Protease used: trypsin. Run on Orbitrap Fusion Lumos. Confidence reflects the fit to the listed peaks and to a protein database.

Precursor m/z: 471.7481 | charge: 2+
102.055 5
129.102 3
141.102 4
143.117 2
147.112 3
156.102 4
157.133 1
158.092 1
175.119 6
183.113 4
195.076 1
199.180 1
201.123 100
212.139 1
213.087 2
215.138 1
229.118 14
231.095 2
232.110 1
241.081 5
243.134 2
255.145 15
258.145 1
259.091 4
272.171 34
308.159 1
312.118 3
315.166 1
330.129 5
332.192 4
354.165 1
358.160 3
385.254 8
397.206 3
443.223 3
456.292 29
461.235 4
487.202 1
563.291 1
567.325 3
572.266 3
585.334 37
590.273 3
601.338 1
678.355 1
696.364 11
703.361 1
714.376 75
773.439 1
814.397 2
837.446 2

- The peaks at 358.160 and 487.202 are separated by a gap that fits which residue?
  With a residue mass of 129.043, glutamate (E) matches the gap of 129.042.

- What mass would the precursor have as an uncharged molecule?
  Neutral mass: 941.482 Da; formula: (m/z − 1.00728) × 2.

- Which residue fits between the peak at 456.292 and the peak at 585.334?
  Measured gap 129.042 versus residue mass 129.043: a match to glutamate (E).

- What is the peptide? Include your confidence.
  DIEEAIPR
Conf.: 0.99

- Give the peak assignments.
  102.06 imm E, 158.09 y1-NH3, 175.12 y1, 201.12 a2, 215.14 int. IE-CO, 229.12 b2, 231.10 int. EE-CO, 241.08 int. EE-H2O, 243.13 int. IE, 255.15 y2-NH3, 259.09 int. EE, 272.17 y2, 312.12 int. EEA-H2O, 330.13 int. EEA, 358.16 b3, 385.25 y3, 456.29 y4, 487.20 b4, 567.33 y5-H2O, 585.33 y5, 696.36 y6-H2O, 714.38 y6

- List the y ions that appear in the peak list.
  y1, y2, y3, y4, y5 and y6.

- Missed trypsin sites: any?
  No site was missed.